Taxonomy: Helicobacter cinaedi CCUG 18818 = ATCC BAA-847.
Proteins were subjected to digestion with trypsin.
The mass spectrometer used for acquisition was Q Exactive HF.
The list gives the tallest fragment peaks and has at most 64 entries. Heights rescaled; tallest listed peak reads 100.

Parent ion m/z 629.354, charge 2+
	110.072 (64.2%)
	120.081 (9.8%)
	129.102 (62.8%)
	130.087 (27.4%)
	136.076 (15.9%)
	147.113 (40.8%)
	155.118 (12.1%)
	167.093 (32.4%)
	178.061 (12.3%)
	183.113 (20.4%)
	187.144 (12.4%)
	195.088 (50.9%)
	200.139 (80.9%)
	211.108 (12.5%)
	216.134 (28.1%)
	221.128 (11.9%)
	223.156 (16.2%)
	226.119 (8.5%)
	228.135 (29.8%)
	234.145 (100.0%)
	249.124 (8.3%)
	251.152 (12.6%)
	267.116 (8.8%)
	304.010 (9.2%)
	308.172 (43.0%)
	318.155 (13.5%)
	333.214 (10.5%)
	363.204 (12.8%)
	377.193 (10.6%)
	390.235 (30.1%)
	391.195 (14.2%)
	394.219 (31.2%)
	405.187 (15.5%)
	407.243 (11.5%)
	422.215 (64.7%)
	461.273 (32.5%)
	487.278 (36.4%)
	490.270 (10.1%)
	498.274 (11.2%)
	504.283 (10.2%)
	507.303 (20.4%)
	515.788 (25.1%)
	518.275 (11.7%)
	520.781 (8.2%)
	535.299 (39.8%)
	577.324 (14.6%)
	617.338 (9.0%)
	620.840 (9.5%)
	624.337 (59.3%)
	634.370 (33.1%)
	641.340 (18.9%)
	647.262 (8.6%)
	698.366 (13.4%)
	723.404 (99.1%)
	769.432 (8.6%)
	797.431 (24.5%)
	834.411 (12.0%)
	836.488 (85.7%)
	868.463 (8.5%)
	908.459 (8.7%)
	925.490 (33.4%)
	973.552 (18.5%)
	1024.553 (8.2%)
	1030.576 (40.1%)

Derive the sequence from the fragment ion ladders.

A neutral mass of 1256.693 Da follows from the precursor at m/z 629.354 with charge 2+.

From a start of water plus a proton (19.018), the y ions read from the C-terminal end:
y1 147.113: +128.095 = K
y2 234.145: +87.032 = S
y3 333.214: +99.069 = V
y4 390.235: +57.021 = G
y5 461.273: +71.038 = A
y6 624.337: +163.064 = Y
y7 723.404: +99.067 = V
y8 836.488: +113.084 = L/I
y9 973.552: +137.064 = H
y10 1030.576: +57.024 = G
The last y ion falls 227.12 short of MH+, which corresponds to a gap that may be A + R, or L/I + N, or Q + V (this step gives no order)

b series, N-terminal end first, starting from the mass of a proton (1.007):
b2 228.135: +227.128 = a gap that may be A + R, or L/I + N, or Q + V (this step gives no order)
b4 422.215: +194.080 = a gap that may be G + H (this step gives no order)
b5 535.299: +113.084 = L/I
b6 634.370: +99.071 = V
b7 797.431: +163.061 = Y
b8 868.463: +71.032 = A
b9 925.490: +57.027 = G
b10 1024.553: +99.063 = V
Taking water and the last b ion from MH+ leaves 215.14 = a gap that may be K + S (this step gives no order)

Putting the steps together: {227.128}GHLVYAGVSK. This is not a full sequence. Read L as L or I.

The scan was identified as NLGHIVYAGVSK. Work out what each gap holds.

The gap of 227.128 is NL, calculated 227.127.
The peptide's calculated mass is 1256.688 Da.

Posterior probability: 99%
Peak identities:
ion	m/z
y1+	147.113
y2+	234.145
y3+	333.214
y4+	390.235
y5+	461.273
y6+	624.337
y7+	723.404
y8+	836.488
y9+	973.552
y9++	487.278
y10+	1030.576
y10++	515.788
b2+	228.135
b4+	422.215
b5+	535.299
b6+	634.370
b7+	797.431
b8+	868.463
b9+	925.490
b10+	1024.553
y1-H2O+	129.102
y1-NH3+	130.087
y2-H2O+	216.134
b2-NH3+	211.108
b4-NH3+	405.187
b5-NH3+	518.275
b6-NH3+	617.338
b9-NH3+	908.459
a2+	200.139
a4+	394.219
a5+	507.303
a7+	769.432
precursor-NH3++	620.840
internal-GH-CO	167.093
internal-GH	195.088
internal-HI-CO	223.156
internal-HI	251.152
internal-LGH	308.172
internal-VYAG	391.195
internal-GHIV	407.243
H immonium	110.072
Y immonium	136.076